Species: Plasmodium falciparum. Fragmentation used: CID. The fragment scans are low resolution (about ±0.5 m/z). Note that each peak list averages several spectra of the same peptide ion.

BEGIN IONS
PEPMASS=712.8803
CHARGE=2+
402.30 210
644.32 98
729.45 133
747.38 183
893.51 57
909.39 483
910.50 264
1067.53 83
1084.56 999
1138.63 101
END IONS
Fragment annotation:
m/z 402.30: y3 +NLR
m/z 1084.56: y8
m/z 909.39: b7
m/z 1067.53: y8-NH3
m/z 729.45: b6-NH3
m/z 910.50: b7 isotope
Hits: {"NIIYEIYNNLR": "very likely, 90%"}
Molecular formula: C65H101N17O19
Explained intensity: 83%